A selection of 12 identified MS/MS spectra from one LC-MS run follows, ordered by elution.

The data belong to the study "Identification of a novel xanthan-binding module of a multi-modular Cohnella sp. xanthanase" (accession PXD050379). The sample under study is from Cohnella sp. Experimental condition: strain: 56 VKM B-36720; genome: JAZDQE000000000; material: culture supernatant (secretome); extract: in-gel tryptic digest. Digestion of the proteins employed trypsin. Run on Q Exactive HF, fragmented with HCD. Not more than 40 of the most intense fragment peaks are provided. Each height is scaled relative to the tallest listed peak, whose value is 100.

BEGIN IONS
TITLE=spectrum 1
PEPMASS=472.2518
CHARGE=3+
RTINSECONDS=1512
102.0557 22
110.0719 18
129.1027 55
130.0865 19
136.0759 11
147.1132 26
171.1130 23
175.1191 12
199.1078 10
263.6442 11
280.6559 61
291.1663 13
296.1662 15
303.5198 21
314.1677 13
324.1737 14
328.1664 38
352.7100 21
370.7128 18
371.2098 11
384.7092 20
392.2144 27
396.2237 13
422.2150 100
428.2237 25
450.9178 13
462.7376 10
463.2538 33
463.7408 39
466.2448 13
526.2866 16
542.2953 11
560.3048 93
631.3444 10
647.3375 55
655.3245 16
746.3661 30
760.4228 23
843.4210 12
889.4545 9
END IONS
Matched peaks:
y1 +K	147.1132
y3 +GS	291.1663
y4 +T	392.2144
y5 +A	463.2538
y6 +P	560.3048
y6 2+	280.6559
y7 +S	647.3375
y7 2+	324.1737
y8 +L	760.4228
b4	526.2866
b4 2+	263.6442
b5 +E	655.3245
b5 2+	328.1664
b6 2+ +L	384.7092
b7 2+ +S	428.2237
y1-H2O	129.1027
y1-NH3	130.0865
y6-H2O	542.2953
b3-H2O	371.2098
precursor-CH4SO 3+	450.9178
precursor-H2O 3+	466.2448
immonium E	102.0557
immonium H	110.0719
Peptide matches:
1. M(+15.99)KLHELSPATGSK: very high, 99%
Elemental formula: C60H103N17O20S; Backbone bonds with an ion: 8 of 12; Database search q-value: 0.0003; Source protein: Large ribosomal subunit protein uL15 (rplO, A0ABT6T9G5); Neutral mass: 1413.734 Da; Residues whose order the peaks leave open: M1-H4, G11-S12

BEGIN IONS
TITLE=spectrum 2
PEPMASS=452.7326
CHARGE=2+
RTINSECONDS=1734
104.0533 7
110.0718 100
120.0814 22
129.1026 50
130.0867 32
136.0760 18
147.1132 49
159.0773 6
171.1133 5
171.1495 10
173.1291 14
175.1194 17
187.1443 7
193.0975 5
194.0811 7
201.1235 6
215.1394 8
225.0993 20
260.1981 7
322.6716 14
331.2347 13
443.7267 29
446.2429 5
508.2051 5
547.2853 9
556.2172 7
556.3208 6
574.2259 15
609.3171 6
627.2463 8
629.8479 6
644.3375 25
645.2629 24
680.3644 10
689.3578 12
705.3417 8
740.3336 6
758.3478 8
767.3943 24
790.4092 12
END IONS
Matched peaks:
y1 +K	147.1132
y2 +L	260.1981
y3 +A	331.2347
y6 +AYD	680.3644
y7 +S	767.3943
b2 +HS	225.0993
b5 +AYD	574.2259
b6 +A	645.2629
b7 +L	758.3478
y1-H2O	129.1026
y1-NH3	130.0867
b5-H2O	556.2172
b7-H2O	740.3336
precursor-H2O 2+	443.7267
internal SA	159.0773
immonium H	110.0718
immonium Y	136.0760
Peptide matches:
1. HSAYDALK: very high, 99%
Elemental formula: C40H61N11O13; Backbone bonds with an ion: 5 of 7; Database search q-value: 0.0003; Source protein: Transglutaminase domain-containing protein (KB449_03985, A0ABT6TB90); Neutral mass: 903.451 Da; Residues whose order the peaks leave open: A3-D5

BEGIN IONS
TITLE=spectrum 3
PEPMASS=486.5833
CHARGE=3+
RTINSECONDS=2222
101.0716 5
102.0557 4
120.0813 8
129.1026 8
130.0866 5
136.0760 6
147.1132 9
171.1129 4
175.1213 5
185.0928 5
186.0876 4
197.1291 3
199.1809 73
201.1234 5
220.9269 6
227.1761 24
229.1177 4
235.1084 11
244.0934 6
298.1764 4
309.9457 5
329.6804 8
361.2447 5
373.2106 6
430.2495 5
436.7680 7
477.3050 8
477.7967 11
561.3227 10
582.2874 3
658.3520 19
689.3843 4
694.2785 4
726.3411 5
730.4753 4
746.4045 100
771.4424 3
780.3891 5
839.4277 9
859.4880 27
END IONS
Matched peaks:
y1 +K	147.1132
y3 +PE	373.2106
y6 +ESH	726.3411
y7 +L	839.4277
b2 +LD	229.1177
y1-H2O	129.1026
y1-NH3	130.0866
a2	201.1234
immonium Q	101.0716
immonium E	102.0557
immonium Y	136.0760
Peptide matches:
1. LDQYVLESHPEK: high, 90%
Elemental formula: C65H100N16O22; Backbone bonds with an ion: 5 of 11; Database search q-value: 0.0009; Source protein: Glycoside hydrolase family 15 protein (KB449_10130, A0ABT6TEQ1); Neutral mass: 1456.728 Da; Residues whose order the peaks leave open: L1-D2, Q3-V5, E7-H9, P10-E11

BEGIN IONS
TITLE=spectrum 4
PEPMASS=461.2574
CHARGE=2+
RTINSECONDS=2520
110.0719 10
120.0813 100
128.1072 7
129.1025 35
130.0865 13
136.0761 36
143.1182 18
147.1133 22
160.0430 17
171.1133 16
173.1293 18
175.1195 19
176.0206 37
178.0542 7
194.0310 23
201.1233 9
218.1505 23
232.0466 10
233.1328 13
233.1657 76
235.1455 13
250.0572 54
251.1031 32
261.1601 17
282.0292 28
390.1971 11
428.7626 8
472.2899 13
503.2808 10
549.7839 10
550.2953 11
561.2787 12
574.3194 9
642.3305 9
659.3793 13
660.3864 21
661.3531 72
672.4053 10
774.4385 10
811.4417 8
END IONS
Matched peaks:
y1 +K	147.1133
y2 +A	218.1505
y4 +GD	390.1971
y5 +I	503.2808
y6 +A	574.3194
y7 +S	661.3531
y8 +L	774.4385
b2 +FL	261.1601
y1-H2O	129.1025
y1-NH3	130.0865
y2-NH3	201.1233
a2	233.1657
internal IG-CO	143.1182
internal IG	171.1133
immonium F	120.0813
Peptide matches:
1. FLSAIGDAK: very high, 99%
Elemental formula: C42H68N10O13; Backbone bonds with an ion: 7 of 8; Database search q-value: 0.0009; Source protein: S-layer homology domain-containing protein (KB449_33720, A0ABT6TTU1); Neutral mass: 920.500 Da; Residues whose order the peaks leave open: G6-D7

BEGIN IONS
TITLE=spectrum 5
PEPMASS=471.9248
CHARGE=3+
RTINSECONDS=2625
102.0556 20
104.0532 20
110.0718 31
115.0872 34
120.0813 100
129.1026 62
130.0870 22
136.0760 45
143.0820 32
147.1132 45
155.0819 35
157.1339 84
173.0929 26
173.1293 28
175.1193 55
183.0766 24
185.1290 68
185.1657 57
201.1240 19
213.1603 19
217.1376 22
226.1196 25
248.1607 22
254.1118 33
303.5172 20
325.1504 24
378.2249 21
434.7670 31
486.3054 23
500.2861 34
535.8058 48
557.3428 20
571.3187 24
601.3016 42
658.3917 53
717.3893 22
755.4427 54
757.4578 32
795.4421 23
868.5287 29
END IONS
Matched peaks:
y1 +R	175.1193
y6	717.3893
y10 2+	601.3016
b2 +IV	213.1603
a2	185.1657
immonium E	102.0556
immonium H	110.0718
immonium F	120.0813
Peptide matches:
1. IVFAEHNLVTDR: high, 90%
Elemental formula: C63H100N18O19; Backbone bonds with an ion: 3 of 11; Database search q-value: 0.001; Source protein: Protein-glutamate O-methyltransferase CheR (KB449_21740, A0ABT6TNU0); Neutral mass: 1412.753 Da; Residues whose order the peaks leave open: I1-V2, F3-H6, N7-D11

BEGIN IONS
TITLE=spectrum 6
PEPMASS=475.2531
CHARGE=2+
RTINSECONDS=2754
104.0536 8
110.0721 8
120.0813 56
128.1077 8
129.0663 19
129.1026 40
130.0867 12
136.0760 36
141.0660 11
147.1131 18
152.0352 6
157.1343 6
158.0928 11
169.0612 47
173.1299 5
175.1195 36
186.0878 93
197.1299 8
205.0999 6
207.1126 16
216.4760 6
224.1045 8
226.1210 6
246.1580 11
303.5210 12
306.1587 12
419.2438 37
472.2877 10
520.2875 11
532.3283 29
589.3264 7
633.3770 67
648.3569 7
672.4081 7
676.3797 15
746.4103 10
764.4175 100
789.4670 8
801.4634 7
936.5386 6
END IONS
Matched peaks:
y1 +R	175.1195
y2 +M	306.1587
y3 +L	419.2438
y4 +I	532.3283
y5 +T	633.3770
y6 +M	764.4175
b2 +GQ	186.0878
y6-H2O	746.4103
b2-NH3	169.0612
a2	158.0928
immonium M	104.0536
Peptide matches:
1. GQMTILMR: very high, 99%
Elemental formula: C39H72N12O11S2; Backbone bonds with an ion: 6 of 7; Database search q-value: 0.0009; Source protein: DinB family protein (KB449_02145, A0ABT6TD17); Neutral mass: 948.492 Da; Residues whose order the peaks leave open: G1-Q2

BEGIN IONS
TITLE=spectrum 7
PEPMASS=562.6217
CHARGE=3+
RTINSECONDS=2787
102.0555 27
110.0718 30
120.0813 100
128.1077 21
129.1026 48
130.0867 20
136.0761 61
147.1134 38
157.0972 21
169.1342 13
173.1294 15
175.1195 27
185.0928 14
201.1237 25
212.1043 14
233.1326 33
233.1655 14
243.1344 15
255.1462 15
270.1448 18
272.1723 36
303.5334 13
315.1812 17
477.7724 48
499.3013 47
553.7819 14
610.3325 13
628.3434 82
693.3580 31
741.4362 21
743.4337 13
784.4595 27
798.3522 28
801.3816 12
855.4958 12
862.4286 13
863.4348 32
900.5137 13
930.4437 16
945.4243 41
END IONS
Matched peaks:
y1 +R	175.1195
y2 +P	272.1723
y4 +NI	499.3013
y5 +E	628.3434
y6 +I	741.4362
b9	798.3522
b10 +F	945.4243
y2-NH3	255.1462
y5-H2O	610.3325
b3-CH4SO	212.1043
internal IE	243.1344
immonium E	102.0555
immonium H	110.0718
immonium F	120.0813
Peptide matches:
1. GM(+15.99)AHITGGGFIENIPR: high, 90%
Elemental formula: C73H116N22O22S; Backbone bonds with an ion: 6 of 15; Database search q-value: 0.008; Neutral mass: 1684.843 Da; Residues whose order the peaks leave open: G1-G9, N13-I14

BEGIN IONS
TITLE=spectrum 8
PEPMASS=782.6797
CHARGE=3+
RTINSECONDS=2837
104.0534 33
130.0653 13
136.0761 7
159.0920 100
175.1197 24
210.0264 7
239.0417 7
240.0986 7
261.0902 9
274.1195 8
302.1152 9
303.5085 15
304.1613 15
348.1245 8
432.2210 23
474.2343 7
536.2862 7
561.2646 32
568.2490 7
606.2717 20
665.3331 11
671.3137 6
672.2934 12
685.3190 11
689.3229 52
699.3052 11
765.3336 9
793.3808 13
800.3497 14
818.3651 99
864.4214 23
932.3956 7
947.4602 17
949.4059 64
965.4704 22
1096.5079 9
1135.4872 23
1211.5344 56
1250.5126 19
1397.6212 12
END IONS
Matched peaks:
y1 +R	175.1197
y2 +E	304.1613
y3 +Q	432.2210
y4 +E	561.2646
y5 +Q	689.3229
y6 +E	818.3651
y7 +M	949.4059
y8 +W	1135.4872
y8 2+	568.2490
y9 +D	1250.5126
b5	536.2862
b6 +E	665.3331
b8 +GA	793.3808
b9 +A	864.4214
b10 +T	965.4704
b11 +M	1096.5079
b12 +D	1211.5344
b12 2+	606.2717
b13 +W	1397.6212
b13 2+	699.3052
y5-H2O	671.3137
y5-NH3	672.2934
y6-H2O	800.3497
b10-H2O	947.4602
b10-H2O 2+	474.2343
internal ME	261.0902
internal DW-CO	274.1195
internal DW	302.1152
internal TMD	348.1245
immonium M	104.0534
immonium W	159.0920
Peptide matches:
1. IGEVHEGAATMDWMEQEQER: very high, 99%
Elemental formula: C97H148N28O36S2; Backbone bonds with an ion: 14 of 19; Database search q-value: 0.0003; Neutral mass: 2345.017 Da; Residues whose order the peaks leave open: I1-H5, G7-A8

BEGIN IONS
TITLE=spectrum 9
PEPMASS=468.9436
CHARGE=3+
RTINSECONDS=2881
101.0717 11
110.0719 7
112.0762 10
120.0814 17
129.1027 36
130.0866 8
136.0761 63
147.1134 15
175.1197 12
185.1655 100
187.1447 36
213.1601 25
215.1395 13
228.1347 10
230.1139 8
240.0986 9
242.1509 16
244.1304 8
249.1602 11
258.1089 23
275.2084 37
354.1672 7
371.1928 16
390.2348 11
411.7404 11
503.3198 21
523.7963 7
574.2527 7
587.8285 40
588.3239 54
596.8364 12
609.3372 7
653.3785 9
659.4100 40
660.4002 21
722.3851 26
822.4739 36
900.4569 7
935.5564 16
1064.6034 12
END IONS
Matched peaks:
y1 +K	147.1134
y2 +K	275.2084
y3 +D	390.2348
y4 +L	503.3198
y6 +GV	659.4100
y7 +Y	822.4739
y7 2+	411.7404
y8 +I	935.5564
y9 +E	1064.6034
y10 2+ +Q	596.8364
y11 2+ +I	653.3785
b2 +VI	213.1601
y1-H2O	129.1027
y1-NH3	130.0866
y9-H2O 2+	523.7963
y10-H2O 2+	587.8285
y10-NH3 2+	588.3239
a2	185.1655
internal QE-CO	230.1139
internal QE-H2O	240.0986
internal IQ	242.1509
internal DK	244.1304
internal QE	258.1089
internal IQE	371.1928
immonium Q	101.0717
immonium Y	136.0761
Peptide matches:
1. VIQEIYGVLDKK: very high, 99%
Elemental formula: C65H109N15O19; Backbone bonds with an ion: 10 of 11; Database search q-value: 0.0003; Source protein: DUF1499 domain-containing protein (KB449_08115, A0ABT6TGI4); Neutral mass: 1403.809 Da; Residues whose order the peaks leave open: G7-V8

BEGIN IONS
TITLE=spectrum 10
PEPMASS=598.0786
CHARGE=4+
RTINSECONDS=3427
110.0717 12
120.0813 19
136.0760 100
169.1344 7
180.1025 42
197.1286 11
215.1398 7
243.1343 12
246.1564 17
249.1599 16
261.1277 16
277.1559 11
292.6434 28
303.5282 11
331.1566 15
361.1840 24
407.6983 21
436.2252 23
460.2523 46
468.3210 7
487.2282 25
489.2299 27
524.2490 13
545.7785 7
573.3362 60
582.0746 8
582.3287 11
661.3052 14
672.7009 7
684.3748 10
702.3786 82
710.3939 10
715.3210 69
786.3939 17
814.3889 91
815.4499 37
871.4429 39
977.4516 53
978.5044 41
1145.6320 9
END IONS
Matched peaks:
y4	524.2490
y5 +H	661.3052
y5 2+	331.1566
y7 +PI	871.4429
y7 2+	436.2252
y16 3+	672.7009
y17 3+ +L	710.3939
b2 +LM(+15.99)	261.1277
b2-CH4SO	197.1286
precursor-CH4SO 4+	582.0746
immonium H	110.0717
immonium F	120.0813
immonium Y	136.0760
precursor-CH4SO 4+ iso1	582.3287
Peptide matches:
1. LM(+15.99)LNLIRPQYFIPIHGEYR: high, 90%
Elemental formula: C112H173N29O27S; Backbone bonds with an ion: 5 of 18; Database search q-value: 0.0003; Source protein: Ribonuclease J (rnj, A0ABT6TJX5); Neutral mass: 2388.285 Da; Residues whose order the peaks leave open: L1-M2, N4-I12, P13-I14, G16-R19
Likely also present: RGDSAPMVYLELVDRA/3 at m/z 597.97, with y2 246.1564, y3 361.1840, y4 460.2523, b5 487.2282, y5 573.3362, y6 702.3786, b7 715.3210, b8 814.3889, b9 977.4516

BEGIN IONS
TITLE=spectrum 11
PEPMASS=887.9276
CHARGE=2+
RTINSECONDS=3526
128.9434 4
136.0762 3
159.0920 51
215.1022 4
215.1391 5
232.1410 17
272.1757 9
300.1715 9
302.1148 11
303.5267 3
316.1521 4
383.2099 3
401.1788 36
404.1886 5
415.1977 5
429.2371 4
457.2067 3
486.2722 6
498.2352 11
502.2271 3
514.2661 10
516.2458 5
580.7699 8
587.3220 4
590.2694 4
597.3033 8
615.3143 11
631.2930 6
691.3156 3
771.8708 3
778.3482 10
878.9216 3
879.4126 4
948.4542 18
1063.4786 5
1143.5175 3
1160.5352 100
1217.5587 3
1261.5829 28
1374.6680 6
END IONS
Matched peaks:
y2 +GR	232.1410
y4 +GD	404.1886
y5 +W	590.2694
y6 +T	691.3156
y7 +S	778.3482
y9 +GL	948.4542
y10 +D	1063.4786
y11 +P	1160.5352
y11 2+	580.7699
y12 +T	1261.5829
y12 2+	631.2930
y13 +L	1374.6680
b2 +VD	215.1022
b3 +W	401.1788
b4 +L	514.2661
b5 +T	615.3143
y11-NH3	1143.5175
y14-H2O 2+	771.8708
b5-H2O	597.3033
a4	486.2722
a5	587.3220
precursor-H2O 2+	878.9216
precursor-NH3 2+	879.4126
internal LT	215.1391
internal WL-CO	272.1757
internal WL	300.1715
internal DW	302.1148
internal DWL	415.1977
internal DWLT	516.2458
immonium W	159.0920
Peptide matches:
1. VDWLTPDGLSTWGDGR: very high, 99%
Elemental formula: C79H115N21O26; Backbone bonds with an ion: 11 of 15; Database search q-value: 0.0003; Source protein: Putative dehydrogenase (DFP98_101310, A0A3D9KSG2); Neutral mass: 1773.841 Da; Residues whose order the peaks leave open: V1-D2, G8-L9, G13-D14, G15-R16

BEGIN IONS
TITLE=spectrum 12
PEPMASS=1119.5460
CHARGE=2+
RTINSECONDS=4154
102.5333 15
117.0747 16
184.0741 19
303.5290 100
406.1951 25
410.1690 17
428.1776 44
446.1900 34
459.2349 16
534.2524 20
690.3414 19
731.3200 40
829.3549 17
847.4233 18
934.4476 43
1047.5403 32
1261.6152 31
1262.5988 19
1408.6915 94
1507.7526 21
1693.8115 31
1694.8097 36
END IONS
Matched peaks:
y4	406.1951
y5 +Q	534.2524
y8 +EAL	847.4233
y9 +S	934.4476
y10 +I	1047.5403
y12 +DV	1261.6152
y13 +F	1408.6915
y14 +V	1507.7526
y16 +DA	1693.8115
b5	446.1900
b8 +VDA	731.3200
b5-H2O	428.1776
y16 iso1	1694.8097
Peptide matches:
1. DATSAVDAVFDVISEALQSGDK: high, 90%
Elemental formula: C95H152N24O38; Backbone bonds with an ion: 10 of 21; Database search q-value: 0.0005; Source protein: HU family DNA-binding protein (KB449_10905, A0ABT6TF80); Neutral mass: 2237.077 Da; Residues whose order the peaks leave open: D1-A5, D7-A8, D11-V12, E15-L17, S19-K22